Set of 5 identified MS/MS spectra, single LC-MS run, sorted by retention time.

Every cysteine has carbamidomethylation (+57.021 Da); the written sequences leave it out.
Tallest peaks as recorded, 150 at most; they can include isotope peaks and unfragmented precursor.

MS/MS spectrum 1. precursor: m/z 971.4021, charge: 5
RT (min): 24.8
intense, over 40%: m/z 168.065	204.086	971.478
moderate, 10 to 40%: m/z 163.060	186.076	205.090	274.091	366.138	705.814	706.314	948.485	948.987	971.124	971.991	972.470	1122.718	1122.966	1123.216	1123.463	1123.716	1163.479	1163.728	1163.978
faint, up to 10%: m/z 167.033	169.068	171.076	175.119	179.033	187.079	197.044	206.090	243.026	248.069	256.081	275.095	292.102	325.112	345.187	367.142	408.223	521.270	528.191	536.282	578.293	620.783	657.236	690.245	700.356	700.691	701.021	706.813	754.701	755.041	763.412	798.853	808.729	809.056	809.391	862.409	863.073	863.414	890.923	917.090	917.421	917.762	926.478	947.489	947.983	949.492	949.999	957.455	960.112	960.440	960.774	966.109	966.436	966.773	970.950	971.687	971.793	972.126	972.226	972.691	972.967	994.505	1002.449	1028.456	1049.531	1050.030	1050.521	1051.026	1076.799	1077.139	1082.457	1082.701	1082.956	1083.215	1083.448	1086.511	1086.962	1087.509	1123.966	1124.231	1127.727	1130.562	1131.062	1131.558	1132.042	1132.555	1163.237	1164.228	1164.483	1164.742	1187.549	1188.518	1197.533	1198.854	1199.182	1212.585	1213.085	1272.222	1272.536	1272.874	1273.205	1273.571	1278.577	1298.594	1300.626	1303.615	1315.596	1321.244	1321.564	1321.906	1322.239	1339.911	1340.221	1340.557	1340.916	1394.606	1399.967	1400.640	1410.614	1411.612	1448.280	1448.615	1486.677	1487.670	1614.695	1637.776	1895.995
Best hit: SCQDINECEHRNHTCNLQQTCYNLQGGFK carrying about 1241 Da of N-glycan of unsettled composition (fairly confident, 90%)
Explained peaks:
168.065	oxonium HexNAc-2H2O
169.068	oxonium HexNAc-2H2O M+1
186.076	oxonium HexNAc-H2O
187.079	oxonium HexNAc-H2O M+1
204.086	oxonium HexNAc
205.090	oxonium HexNAc M+1
206.090	oxonium HexNAc M+2
248.069	b2
366.138	oxonium HexHexNAc
367.142	oxonium HexHexNAc M+1
408.223	y4
528.191	oxonium Hex2HexNAc
536.282	y5
763.412	y7
926.478	y8
966.436	y16 2+
1086.511	y9
1087.509	y9 M+1
1187.549	y10
1272.222	Y1 3+
1298.594	y11-NH3
1315.596	y11
1339.911	Y2 3+

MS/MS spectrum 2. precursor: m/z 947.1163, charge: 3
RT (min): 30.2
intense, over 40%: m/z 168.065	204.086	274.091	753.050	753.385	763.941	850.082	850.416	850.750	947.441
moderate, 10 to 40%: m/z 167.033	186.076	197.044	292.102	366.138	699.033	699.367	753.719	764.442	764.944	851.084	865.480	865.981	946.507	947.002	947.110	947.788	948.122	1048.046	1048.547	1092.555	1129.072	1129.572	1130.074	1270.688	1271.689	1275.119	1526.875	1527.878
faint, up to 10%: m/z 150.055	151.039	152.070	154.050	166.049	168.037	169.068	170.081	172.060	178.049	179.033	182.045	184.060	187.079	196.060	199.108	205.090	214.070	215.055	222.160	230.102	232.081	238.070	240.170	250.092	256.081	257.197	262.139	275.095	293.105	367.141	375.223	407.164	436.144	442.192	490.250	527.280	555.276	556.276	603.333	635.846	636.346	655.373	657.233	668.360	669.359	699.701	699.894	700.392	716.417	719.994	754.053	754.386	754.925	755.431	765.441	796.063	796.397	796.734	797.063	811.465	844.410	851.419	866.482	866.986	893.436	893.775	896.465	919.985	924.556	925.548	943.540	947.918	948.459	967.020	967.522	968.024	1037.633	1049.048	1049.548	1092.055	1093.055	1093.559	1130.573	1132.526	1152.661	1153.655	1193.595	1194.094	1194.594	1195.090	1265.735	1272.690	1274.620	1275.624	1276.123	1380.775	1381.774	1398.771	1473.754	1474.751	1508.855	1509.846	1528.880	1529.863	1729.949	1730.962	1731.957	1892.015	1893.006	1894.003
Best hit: KKPT[Glycan:O-HexNAc2Hex2NeuAc2]ENIIIDLDK (fairly confident, 90%)
Explained peaks:
168.065	oxonium HexNAc-2H2O
169.068	oxonium HexNAc-2H2O M+1
186.076	oxonium HexNAc-H2O
187.079	oxonium HexNAc-H2O M+1
199.108	internal PT
204.086	oxonium HexNAc
205.090	oxonium HexNAc M+1
240.170	b2-NH3
257.197	b2
262.139	y2
274.091	oxonium NeuAc-H2O
275.095	oxonium NeuAc-H2O M+1
292.102	oxonium NeuAc
293.105	oxonium NeuAc M+1
366.138	oxonium HexHexNAc
367.141	oxonium HexHexNAc M+1
375.223	y3
442.192	internal PTEN
490.250	y4
555.276	internal PTENI
556.276	internal PTENI M+1
603.333	y5
635.846	y11 2+
636.346	y11 2+ M+1
657.233	oxonium HexHexNAcNeuAc
668.360	internal PTENII
669.359	internal PTENII M+1
699.894	y12 2+
700.392	y12 2+ M+1
716.417	y6
763.941	Y0 2+
764.442	Y0 2+ M+1
764.944	Y0 2+ M+2
765.441	Y0 2+ M+3
811.465	b7
865.480	Y1 2+
865.981	Y1 2+ M+1
866.482	Y1 2+ M+2
866.986	Y1 2+ M+3
924.556	b8
943.540	y8
947.110	precursor 3+
947.441	precursor 3+ M+1
1037.633	b9
1152.661	b10
1153.655	b10 M+1
1265.735	b11
1270.688	y11
1271.689	y11 M+1
1272.690	y11 M+2
1380.775	b12
1381.774	b12 M+1
1398.771	y12
1526.875	Y0
1527.878	Y0 M+1
1528.880	Y0 M+2
1729.949	Y1
1730.962	Y1 M+1
1731.957	Y1 M+2

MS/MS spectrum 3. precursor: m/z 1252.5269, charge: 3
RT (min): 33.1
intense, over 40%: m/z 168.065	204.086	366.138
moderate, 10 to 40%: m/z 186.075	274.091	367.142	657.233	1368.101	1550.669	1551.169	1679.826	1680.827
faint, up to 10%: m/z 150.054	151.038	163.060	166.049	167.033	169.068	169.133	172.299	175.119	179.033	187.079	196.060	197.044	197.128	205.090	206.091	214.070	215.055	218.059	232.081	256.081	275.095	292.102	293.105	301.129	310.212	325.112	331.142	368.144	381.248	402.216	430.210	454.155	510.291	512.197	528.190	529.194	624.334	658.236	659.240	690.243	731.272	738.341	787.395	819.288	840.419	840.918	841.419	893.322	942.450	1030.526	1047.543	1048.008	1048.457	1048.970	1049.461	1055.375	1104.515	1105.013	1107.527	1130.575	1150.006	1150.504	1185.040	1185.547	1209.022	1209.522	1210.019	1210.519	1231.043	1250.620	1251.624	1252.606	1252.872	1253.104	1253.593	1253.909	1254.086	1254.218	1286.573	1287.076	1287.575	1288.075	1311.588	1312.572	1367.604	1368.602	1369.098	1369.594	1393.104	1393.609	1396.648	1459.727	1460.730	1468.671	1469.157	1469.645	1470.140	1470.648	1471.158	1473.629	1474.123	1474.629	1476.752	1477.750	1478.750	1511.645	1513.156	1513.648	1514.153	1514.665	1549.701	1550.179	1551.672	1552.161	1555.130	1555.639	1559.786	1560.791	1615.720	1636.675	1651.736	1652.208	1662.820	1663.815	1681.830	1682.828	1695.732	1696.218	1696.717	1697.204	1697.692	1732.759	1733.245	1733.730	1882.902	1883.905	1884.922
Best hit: CGLVPVLAENYN[Glycan:HexNAc5Hex6NeuAc1]K (fairly confident, 90%)
Explained peaks:
168.065	oxonium HexNAc-2H2O
169.068	oxonium HexNAc-2H2O M+1
169.133	internal VP-CO
186.075	oxonium HexNAc-H2O
187.079	oxonium HexNAc-H2O M+1
197.128	internal VP
204.086	oxonium HexNAc
205.090	oxonium HexNAc M+1
206.091	oxonium HexNAc M+2
218.059	b2
274.091	oxonium NeuAc-H2O
275.095	oxonium NeuAc-H2O M+1
292.102	oxonium NeuAc
293.105	oxonium NeuAc M+1
310.212	internal LVP
331.142	b3
366.138	oxonium HexHexNAc
367.142	oxonium HexHexNAc M+1
368.144	oxonium HexHexNAc M+2
381.248	internal PVLA
402.216	a4
430.210	b4
510.291	internal PVLAE
528.190	oxonium Hex2HexNAc
529.194	oxonium Hex2HexNAc M+1
624.334	internal PVLAEN
657.233	oxonium HexHexNAcNeuAc
658.236	oxonium HexHexNAcNeuAc M+1
659.240	oxonium HexHexNAcNeuAc M+2
840.419	Y1 2+
840.918	Y1 2+ M+1
841.419	Y1 2+ M+2
1030.526	y9-NH3
1047.543	y9
1476.752	Y0
1477.750	Y0 M+1
1478.750	Y0 M+2
1679.826	Y1
1680.827	Y1 M+1
1681.830	Y1 M+2
1682.828	Y1 M+3
1882.902	Y2
1883.905	Y2 M+1
1884.922	Y2 M+2

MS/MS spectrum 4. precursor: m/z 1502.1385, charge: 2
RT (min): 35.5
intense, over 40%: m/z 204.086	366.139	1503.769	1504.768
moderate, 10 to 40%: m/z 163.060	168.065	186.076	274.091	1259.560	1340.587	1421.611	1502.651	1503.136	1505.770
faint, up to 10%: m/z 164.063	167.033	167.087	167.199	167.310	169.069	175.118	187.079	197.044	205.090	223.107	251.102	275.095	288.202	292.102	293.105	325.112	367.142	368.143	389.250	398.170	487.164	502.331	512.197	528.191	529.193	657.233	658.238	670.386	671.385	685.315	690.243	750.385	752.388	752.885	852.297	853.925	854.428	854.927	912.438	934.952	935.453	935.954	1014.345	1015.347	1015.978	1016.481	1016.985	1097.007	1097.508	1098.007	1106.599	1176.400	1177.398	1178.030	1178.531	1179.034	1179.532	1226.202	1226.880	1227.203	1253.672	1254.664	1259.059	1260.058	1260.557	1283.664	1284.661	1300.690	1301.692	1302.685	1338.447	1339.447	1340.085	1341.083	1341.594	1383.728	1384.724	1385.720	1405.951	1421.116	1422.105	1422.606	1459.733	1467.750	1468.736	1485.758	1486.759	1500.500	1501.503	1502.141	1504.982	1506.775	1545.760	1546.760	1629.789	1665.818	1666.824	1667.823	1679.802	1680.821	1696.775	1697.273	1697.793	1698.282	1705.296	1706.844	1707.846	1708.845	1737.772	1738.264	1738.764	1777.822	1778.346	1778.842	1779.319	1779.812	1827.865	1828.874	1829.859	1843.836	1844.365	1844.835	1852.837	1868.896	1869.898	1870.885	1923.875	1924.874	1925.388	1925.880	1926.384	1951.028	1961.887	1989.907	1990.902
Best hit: SYFSSLNLTIR plus an N-glycan near 1703 Da; its composition is open (fairly confident, 90%)
Explained peaks:
168.065	oxonium HexNAc-2H2O
169.069	oxonium HexNAc-2H2O M+1
175.118	y1
186.076	oxonium HexNAc-H2O
187.079	oxonium HexNAc-H2O M+1
204.086	oxonium HexNAc
205.090	oxonium HexNAc M+1
223.107	a2
251.102	b2
288.202	y2
366.139	oxonium HexHexNAc
367.142	oxonium HexHexNAc M+1
368.143	oxonium HexHexNAc M+2
389.250	y3
398.170	b3
502.331	y4
528.191	oxonium Hex2HexNAc
529.193	oxonium Hex2HexNAc M+1
752.388	Y1 2+
752.885	Y1 2+ M+1
853.925	Y2 2+
854.428	Y2 2+ M+1
854.927	Y2 2+ M+2
934.952	Y3 2+
935.453	Y3 2+ M+1
935.954	Y3 2+ M+2
1015.978	Y4 2+
1016.481	Y4 2+ M+1
1016.985	Y4 2+ M+2
1097.007	Y5 2+
1097.508	Y5 2+ M+1
1098.007	Y5 2+ M+2
1300.690	Y0
1301.692	Y0 M+1
1302.685	Y0 M+2
1502.141	precursor 2+
1502.651	precursor 2+ M+1
1503.769	Y1
1504.768	Y1 M+1
1505.770	Y1 M+2
1506.775	Y1 M+3
1706.844	Y2
1707.846	Y2 M+1
1708.845	Y2 M+2
1868.896	Y3
1869.898	Y3 M+1
1870.885	Y3 M+2

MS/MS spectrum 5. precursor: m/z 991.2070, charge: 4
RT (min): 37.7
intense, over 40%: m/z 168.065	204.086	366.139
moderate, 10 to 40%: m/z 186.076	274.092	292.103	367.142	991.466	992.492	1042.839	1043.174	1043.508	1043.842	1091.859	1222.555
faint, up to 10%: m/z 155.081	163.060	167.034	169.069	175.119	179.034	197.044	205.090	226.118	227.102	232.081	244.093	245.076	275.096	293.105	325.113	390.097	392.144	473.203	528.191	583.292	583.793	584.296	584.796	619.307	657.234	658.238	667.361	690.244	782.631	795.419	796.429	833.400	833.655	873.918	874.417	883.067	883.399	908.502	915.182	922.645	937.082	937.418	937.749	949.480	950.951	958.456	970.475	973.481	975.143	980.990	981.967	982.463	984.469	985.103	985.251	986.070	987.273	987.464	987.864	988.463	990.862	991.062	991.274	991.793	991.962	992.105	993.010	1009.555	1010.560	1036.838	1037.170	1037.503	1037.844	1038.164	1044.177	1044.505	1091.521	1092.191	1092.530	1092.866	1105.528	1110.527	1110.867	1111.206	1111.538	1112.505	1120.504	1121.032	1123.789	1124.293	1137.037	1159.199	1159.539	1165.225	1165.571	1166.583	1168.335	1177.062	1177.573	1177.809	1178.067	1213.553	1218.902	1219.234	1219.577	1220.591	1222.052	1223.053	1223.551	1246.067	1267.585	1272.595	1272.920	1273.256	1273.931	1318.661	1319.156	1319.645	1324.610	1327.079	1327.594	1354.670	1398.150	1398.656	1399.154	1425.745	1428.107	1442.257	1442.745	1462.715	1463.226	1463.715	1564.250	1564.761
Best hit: EDFVLTAAHCWGSNINVTLGAHNIQR with an N-glycan of about 1038 Da, composition not settled (fairly confident, 90%)
Explained peaks:
168.065	oxonium HexNAc-2H2O
169.069	oxonium HexNAc-2H2O M+1
175.119	y1
186.076	oxonium HexNAc-H2O
204.086	oxonium HexNAc
205.090	oxonium HexNAc M+1
245.076	b2
366.139	oxonium HexHexNAc
367.142	oxonium HexHexNAc M+1
392.144	b3
473.203	b4-H2O
528.191	oxonium Hex2HexNAc
667.361	y5
795.419	y7
796.429	y7 M+1
874.417	b24 3+
908.502	y8
970.475	y17 2+
975.143	Y0 3+
984.469	b9
1009.555	y9
1010.560	y9 M+1
1042.839	Y1 3+
1043.174	Y1 3+ M+1
1043.508	Y1 3+ M+2
1043.842	Y1 3+ M+3
1091.521	Y1+Fuc 3+
1091.859	Y1+Fuc 3+ M+1
1092.191	Y1+Fuc 3+ M+2
1092.530	Y1+Fuc 3+ M+3
1110.527	Y2 3+
1110.867	Y2 3+ M+1
1111.206	Y2 3+ M+2
1111.538	Y2 3+ M+3
1246.067	b23-NH3 2+
1272.595	Y5 3+
1272.920	Y5 3+ M+1
1273.256	Y5 3+ M+2

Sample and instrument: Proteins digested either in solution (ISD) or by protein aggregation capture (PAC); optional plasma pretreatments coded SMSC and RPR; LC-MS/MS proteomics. The peptides result from digestion with trypsin. The fragments were produced by HCD.